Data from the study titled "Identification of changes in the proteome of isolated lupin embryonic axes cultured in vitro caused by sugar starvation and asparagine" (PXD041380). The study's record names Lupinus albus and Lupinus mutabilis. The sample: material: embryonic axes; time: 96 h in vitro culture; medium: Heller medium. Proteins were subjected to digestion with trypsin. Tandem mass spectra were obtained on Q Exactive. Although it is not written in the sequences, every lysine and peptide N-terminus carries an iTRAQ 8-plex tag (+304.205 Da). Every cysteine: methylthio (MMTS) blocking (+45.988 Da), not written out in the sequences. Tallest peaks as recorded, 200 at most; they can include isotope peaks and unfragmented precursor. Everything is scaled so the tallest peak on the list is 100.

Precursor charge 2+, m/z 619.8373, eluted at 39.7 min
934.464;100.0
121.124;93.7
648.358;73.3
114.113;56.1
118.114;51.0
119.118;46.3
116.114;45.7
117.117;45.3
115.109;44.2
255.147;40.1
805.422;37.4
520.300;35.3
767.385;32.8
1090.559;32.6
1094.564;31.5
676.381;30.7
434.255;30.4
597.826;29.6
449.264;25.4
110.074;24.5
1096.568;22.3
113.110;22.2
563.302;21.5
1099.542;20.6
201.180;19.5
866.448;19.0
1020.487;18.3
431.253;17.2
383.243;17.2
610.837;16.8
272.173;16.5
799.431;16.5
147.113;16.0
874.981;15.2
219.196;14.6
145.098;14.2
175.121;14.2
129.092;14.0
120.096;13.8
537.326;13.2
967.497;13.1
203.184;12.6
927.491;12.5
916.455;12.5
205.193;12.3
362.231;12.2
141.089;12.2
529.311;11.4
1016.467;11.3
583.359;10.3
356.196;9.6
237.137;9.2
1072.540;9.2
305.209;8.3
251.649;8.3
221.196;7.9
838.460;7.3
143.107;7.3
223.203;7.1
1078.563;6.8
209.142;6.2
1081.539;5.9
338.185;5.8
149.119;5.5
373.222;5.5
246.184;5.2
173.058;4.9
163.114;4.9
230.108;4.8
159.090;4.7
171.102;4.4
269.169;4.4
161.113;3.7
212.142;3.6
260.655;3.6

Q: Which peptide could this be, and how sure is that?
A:
#1 EEFGVTPR [0.99]

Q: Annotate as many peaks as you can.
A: 175.121 y1, 272.173 y2, 373.222 y3, 529.311 y5, 676.381 y6, 805.422 y7, 434.255 b1, 563.302 b2, 767.385 b4, 866.448 b5, 967.497 b6, 255.147 y2-NH3, 356.196 y3-NH3, 838.460 a5, 610.837 p-H2O++, 113.110 reporter ion, 114.113 reporter ion, 115.109 reporter ion, 116.114 reporter ion, 117.117 reporter ion, 118.114 reporter ion, 119.118 reporter ion

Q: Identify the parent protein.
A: Alpha-mannosidase (Lalb_Chr24g0403181, A0A6A4N9A2, Lupinus albus), residues 161 to 168 (not unique: other genes encoding it, 3).